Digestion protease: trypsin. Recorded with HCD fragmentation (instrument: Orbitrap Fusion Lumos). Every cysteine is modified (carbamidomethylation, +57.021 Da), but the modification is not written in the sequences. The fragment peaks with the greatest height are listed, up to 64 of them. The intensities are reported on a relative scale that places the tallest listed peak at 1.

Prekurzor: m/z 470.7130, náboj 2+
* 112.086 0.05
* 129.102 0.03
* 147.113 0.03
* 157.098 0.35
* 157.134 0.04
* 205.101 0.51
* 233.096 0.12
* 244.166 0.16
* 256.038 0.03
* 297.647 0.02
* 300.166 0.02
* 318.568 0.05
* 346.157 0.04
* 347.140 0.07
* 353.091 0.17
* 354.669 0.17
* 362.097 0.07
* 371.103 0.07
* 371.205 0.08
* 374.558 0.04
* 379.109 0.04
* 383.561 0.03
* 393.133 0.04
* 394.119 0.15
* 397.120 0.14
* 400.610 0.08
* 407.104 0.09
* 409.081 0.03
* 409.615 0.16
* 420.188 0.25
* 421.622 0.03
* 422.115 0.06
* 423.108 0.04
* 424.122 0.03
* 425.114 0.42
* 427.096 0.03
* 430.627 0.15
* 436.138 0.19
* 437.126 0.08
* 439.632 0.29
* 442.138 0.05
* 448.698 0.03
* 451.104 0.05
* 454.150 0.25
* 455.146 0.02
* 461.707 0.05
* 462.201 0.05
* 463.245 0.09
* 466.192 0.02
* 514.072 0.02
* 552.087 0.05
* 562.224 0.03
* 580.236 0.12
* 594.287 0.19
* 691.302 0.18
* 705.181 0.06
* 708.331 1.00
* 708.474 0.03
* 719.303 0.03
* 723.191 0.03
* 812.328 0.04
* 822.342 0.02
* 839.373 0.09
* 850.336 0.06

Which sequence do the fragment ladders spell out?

Neutral mass 939.411 Da (precursor m/z 470.7130, 2+).

y series (read from the C-terminus; start 19.018, water plus a proton):
y1 147.113: +128.095 = K
y3 463.245: +316.132 = a gap consistent with C(+57.02) + R
y4 594.287: +131.042 = M
y5 708.331: +114.044 = N
y6 839.373: +131.042 = M
Gap between the last y ion and the whole peptide (MH+): 101.05 = T

b series, reading in from the N-terminus, initial value a proton (1.007):
b2 233.096: +232.089 = a gap consistent with M + T
b3 347.140: +114.044 = N

Together the steps give TMNM<gap 316.132>K, with each open stretch written as its mass.

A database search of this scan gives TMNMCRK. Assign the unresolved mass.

C[+57.0215]R accounts for the 316.132 gap (calc. 316.132).
The peptide's calculated mass is 939.409 Da.

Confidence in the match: strong, 95%
Identified fragments: 112.086: Imm-R-NH3, 129.102: y1-H2O, 147.113: y1, 205.101: a2, 233.096: b2, 297.647: y4++, 346.157: y5-NH3++, 347.140: b3, 354.669: y5++, 420.188: y6++, 461.707: precursor-H2O++, 462.201: precursor-NH3++, 463.245: y3, 562.224: int(NMCR), 594.287: y4, 691.302: y5-NH3, 708.331: y5, 822.342: y6-NH3, 839.373: y6